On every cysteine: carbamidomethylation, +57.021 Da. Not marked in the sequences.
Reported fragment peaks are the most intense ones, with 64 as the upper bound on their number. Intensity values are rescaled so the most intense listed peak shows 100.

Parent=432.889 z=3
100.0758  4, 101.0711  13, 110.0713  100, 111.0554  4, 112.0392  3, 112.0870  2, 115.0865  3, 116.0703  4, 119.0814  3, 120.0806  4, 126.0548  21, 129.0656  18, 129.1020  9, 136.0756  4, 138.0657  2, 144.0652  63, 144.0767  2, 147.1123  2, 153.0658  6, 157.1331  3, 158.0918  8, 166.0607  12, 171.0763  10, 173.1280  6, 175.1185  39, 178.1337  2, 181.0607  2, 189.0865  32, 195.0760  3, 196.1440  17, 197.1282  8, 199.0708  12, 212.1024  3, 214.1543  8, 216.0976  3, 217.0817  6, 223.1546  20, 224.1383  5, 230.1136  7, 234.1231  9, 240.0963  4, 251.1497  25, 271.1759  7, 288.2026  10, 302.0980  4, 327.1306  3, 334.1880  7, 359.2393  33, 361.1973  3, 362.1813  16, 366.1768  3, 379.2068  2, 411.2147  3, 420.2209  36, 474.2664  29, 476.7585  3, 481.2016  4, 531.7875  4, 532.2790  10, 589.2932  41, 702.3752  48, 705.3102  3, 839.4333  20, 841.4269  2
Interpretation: DTQIHLDDALR
Conf.: 35%
Runners-up: DTQLHLDDALR [30%]; DTQLHLDDAIR [30%]
Leucine and isoleucine cannot be told apart here.
Fragment annotation for the first candidate:
- immonium Q, 101.07
- immonium H, 110.07
- immonium R-NH3, 112.09
- y1-NH3, 158.09
- y1, 175.12
- a2, 189.09
- b2-H2O, 199.07
- int. TQ-H2O, 212.10
- b2, 217.08
- int. IH-CO, 223.15
- int. TQ, 230.11
- int. IH, 251.15
- y2-NH3, 271.18
- y2, 288.20
- int. DDA, 302.10
- b3-H2O, 327.13
- y3, 359.24
- int. HLD, 366.18
- int. QIH, 379.21
- y7-H2O++, 411.21
- y7++, 420.22
- y4, 474.27
- y8++, 476.76
- int. HLDD, 481.20
- y9-H2O++, 531.79
- y9-NH3++, 532.28
- y5, 589.29
- y6, 702.38
- y7, 839.43

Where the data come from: The sample under study is from Homo sapiens. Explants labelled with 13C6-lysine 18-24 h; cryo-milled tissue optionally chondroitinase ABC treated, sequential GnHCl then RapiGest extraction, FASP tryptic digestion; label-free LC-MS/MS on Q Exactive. Sample conditions: material: normal palmar fascia explant tissue; clinical group: normal (carpal tunnel surgery control). Digestion was done with trypsin. Data acquired on Q Exactive.